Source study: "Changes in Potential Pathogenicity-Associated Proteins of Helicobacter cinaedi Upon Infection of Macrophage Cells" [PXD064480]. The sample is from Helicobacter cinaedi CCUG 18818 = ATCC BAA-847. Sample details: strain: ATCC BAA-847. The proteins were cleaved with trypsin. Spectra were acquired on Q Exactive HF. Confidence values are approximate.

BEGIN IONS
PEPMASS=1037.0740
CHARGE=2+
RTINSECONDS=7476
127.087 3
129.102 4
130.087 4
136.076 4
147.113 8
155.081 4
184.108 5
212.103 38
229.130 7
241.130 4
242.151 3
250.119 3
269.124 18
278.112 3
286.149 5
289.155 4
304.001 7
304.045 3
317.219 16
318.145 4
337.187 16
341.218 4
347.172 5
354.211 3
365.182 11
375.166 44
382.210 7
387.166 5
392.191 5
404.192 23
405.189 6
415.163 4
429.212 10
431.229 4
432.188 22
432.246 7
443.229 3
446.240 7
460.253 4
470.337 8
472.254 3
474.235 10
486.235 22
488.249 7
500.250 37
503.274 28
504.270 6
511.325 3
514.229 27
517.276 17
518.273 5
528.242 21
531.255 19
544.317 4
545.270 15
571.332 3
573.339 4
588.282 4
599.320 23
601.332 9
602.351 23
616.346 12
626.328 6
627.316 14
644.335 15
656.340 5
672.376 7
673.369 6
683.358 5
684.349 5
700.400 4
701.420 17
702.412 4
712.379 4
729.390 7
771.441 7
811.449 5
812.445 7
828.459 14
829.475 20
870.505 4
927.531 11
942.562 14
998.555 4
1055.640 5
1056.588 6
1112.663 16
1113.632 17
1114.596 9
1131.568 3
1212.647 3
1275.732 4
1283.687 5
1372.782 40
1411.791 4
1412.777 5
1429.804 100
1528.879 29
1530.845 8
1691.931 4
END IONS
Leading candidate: IGPNYVGPYGLLQVVADGIK
Conf.: 0.99
Chemical formula: C97H153N23O27
Calculated monoisotopic mass: 2072.1306 Da
Mass error: +1.4 ppm
Share of listed intensity explained: 62%
Bond coverage: 15 of 19
Protein match: NADH-quinone oxidoreductase subunit H (nuoH, A0AAI8MLI9)
Taxon: Helicobacter cinaedi
Neutral mass: 2072.133 Da
Fragment ions: y1 147.113, y3 317.219, y4 432.246, y5 503.274, y6 602.351, y7 701.420, y8 829.475, y9 942.562, y10 1055.640, y11 1112.663, y12 1275.732, y13 1372.782, y14 1429.804, y15 1528.879, y16 1691.931, b4 382.210, b5 545.270, b6 644.335, b11 1131.568, y1-H2O 129.102, y1-NH3 130.087, y8-NH3 812.445, y14-H2O 1411.791, y14-NH3 1412.777, b4-NH3 365.182, b5-NH3 528.242, b6-H2O 626.328, b6-NH3 627.316, b7-H2O 683.358, a4 354.211, a5 517.276, a6 616.346, int(GP-CO) 127.087, int(GP) 155.081, int(PN-CO) 184.108, int(PN) 212.103, int(LQ) 242.151, int(NY-CO) 250.119, int(GPN) 269.124, int(NY) 278.112, int(GPY) 318.145, int(LQV) 341.218, int(PNY) 375.166, int(PYGL) 431.229, int(GPNY) 432.188, int(PNYV) 474.235, int(PNYVG) 531.255, immonium Y 136.076